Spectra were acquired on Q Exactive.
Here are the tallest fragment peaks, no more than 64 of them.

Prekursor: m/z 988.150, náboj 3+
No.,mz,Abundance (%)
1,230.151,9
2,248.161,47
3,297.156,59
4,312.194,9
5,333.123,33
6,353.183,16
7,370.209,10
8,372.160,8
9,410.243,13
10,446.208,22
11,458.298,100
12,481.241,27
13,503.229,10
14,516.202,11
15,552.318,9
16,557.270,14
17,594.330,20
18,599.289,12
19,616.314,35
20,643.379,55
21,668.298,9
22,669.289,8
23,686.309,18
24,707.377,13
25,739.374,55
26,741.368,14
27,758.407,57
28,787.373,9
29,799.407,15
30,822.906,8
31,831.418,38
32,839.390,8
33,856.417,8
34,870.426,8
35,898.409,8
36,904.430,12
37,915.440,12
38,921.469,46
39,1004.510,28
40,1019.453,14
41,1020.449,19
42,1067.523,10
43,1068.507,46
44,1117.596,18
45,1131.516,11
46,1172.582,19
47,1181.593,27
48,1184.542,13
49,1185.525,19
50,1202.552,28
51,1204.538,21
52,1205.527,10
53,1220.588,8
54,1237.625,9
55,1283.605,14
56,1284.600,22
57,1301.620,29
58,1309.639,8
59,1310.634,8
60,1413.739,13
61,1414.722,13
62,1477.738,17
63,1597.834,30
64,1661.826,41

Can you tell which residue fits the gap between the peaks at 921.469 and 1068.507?
The gap amounts to 147.038; the matching residue is methionine (M) with oxidation at residue mass 147.035.

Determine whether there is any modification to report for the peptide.
Yes. Modification list: oxidation on M1, oxidation on M20 and deamidation on N22.

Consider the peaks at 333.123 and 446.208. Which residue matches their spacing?
A residue mass of 113.084, that of leucine or isoleucine (L/I), matches the observed gap of 113.085.

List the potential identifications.
1) M(ox)GQLGLGNQTDAVPSPAQIM(ox)YN(deam)GQPITK, firm, 99%

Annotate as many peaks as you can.
- 230.151: y2-H2O+
- 248.161: y2+
- 297.156: PAQ internal
- 312.194: PIT internal
- 333.123: b3+
- 353.183: PSPA internal
- 410.243: PAQI internal
- 446.208: b4+
- 458.298: y4+
- 481.241: PSPAQ internal
- 503.229: b5+
- 552.318: b6-CH4SO+
- 557.270: PAQIM(ox) internal
- 594.330: PSPAQI internal
- 599.289: b6-NH3+
- 616.314: b6+
- 643.379: y6+
- 707.377: y13-CH4SO++
- 739.374: y13++
- 758.407: y7+
- 787.373: b8+
- 799.407: y15-CH4SO++
- 822.906: y15-NH3++
- 831.418: y15++
- 898.409: b9-NH3+
- 915.440: b9+
- 921.469: y8+
- 1004.510: y9-CH4SO+
- 1067.523: b11-CH4SO+
- 1068.507: y9+
- 1117.596: y10-CH4SO+
- 1131.516: b11+
- 1181.593: y10+
- 1184.542: b12-H2O+
- 1185.525: b12-NH3+
- 1202.552: b12+
- 1237.625: b13-CH4SO+
- 1283.605: b13-H2O+
- 1284.600: b13-NH3+
- 1301.620: b13+
- 1309.639: y11+
- 1310.634: y11+ 13C
- 1413.739: y13-CH4SO+
- 1414.722: y13-CH4SO+ 13C
- 1477.738: y13+
- 1597.834: y15-CH4SO+
- 1661.826: y15+

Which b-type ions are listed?
b3, b4, b5, b6, b8, b9, b11, b12 and b13.

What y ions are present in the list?
y2, y4, y6, y7, y8, y9, y10, y11, y13 and y15.

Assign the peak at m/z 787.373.
m/z 787.373 is due to b8+, that is, the first 8 residues (MGQLGLGN), charge 1+.